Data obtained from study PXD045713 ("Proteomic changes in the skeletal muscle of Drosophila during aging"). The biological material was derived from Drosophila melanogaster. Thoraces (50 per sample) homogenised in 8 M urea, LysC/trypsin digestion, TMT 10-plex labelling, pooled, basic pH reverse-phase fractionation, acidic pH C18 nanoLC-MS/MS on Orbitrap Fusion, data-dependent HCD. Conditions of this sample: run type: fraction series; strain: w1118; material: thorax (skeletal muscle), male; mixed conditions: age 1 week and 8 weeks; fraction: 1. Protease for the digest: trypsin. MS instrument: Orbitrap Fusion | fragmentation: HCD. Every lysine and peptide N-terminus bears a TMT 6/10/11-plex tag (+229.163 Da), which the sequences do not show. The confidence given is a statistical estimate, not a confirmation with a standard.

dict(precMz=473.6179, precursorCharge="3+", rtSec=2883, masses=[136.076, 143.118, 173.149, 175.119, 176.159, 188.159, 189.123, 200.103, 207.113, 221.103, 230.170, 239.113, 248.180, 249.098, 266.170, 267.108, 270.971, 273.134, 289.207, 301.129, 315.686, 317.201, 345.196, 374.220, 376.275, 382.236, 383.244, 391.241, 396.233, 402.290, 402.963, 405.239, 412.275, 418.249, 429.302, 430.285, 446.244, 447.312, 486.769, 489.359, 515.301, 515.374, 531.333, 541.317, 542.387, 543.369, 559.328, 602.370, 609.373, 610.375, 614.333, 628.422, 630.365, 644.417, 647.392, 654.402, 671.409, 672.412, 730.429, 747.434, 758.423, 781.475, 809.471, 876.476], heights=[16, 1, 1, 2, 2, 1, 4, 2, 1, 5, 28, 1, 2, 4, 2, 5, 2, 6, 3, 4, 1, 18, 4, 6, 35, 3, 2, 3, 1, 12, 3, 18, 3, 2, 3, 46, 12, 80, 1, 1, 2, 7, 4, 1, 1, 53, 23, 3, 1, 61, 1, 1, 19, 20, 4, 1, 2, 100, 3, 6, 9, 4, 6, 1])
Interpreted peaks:
- 376.275: y1
- 447.312: y2
- 610.375: y3
- 747.434: y4
- 374.220: y4++
- 876.476: y5
- 317.201: b1
- 430.285: b2
- 543.369: b3
- 672.412: b4
- 809.471: b5
- 405.239: b5++
- 486.769: b6++
- 429.302: y2-H2O
- 412.275: b2-H2O
- 654.402: b4-H2O
- 396.233: b5-H2O++
- 289.207: a1
- 402.290: a2
- 515.374: a3
- 644.417: a4
- 781.475: a5
- 239.113: internal EH-CO
- 249.098: internal EH-H2O
- 267.108: internal EH
- 273.134: internal HY-CO
- 301.129: internal HY
- 136.076: imm Y
- 230.170: tag ion
Match: SILEHYAK
ID confidence: 99%
Modifications: only the fixed ones
Calculated mass: 1417.8335 Da
Precursor error: -1.1 ppm
Backbone bonds with an ion: 7 of 7
Source protein: Dihydroxyacetone phosphate acyltransferase (Gnpat, A0A0B4KHK0)
Location: 82-89
Species: Drosophila melanogaster
Neutral mass: 1417.832 Da